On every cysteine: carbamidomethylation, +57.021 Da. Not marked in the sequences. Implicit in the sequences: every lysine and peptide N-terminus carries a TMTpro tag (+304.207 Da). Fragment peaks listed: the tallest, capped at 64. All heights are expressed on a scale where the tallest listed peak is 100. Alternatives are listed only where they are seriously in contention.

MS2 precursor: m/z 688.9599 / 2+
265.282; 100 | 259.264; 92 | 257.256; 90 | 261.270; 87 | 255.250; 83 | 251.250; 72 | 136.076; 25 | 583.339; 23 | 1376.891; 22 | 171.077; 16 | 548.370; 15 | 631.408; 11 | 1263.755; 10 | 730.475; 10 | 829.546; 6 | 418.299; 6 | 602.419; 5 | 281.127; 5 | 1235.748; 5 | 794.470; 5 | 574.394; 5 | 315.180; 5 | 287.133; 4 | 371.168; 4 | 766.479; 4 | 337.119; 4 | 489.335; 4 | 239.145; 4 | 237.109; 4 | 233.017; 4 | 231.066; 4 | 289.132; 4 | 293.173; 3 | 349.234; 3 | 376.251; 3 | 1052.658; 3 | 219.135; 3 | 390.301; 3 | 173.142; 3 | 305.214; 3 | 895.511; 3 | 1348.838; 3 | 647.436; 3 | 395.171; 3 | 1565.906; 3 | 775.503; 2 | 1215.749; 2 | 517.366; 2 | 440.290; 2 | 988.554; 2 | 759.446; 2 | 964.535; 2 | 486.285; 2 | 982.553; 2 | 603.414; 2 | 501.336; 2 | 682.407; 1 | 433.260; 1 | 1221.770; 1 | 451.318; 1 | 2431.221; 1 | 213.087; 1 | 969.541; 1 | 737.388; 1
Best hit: ALIQVPK [90%]
Mods: only the fixed ones; Calculated mass: 1375.9048 Da; Intensity explained: 7%; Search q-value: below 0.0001; Source protein: Enoyl-[acyl-carrier-protein] reductase, mitochondrial (Mecr, G3H1X7); Location: 148-154; Species: Cricetulus griseus; Residues whose order the peaks leave open: none
Fragment assignments:
m/z 305.214: whole tag
m/z 376.251: b1
m/z 451.318: y1
m/z 489.335: b2
m/z 501.336: y6^2
m/z 548.370: y2
m/z 602.419: b3
m/z 647.436: y3
m/z 730.475: b4
m/z 775.503: y4
m/z 829.546: b5

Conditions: Biological source: Cricetulus griseus. Sample details: run type: fraction series; strain: CHO-K1 GS; material: cells; extract: tryptic peptides, high pH reversed-phase fraction; fraction: fraction 4. Digestion enzyme: trypsin. What were the spectra measured on? timsTOF Pro.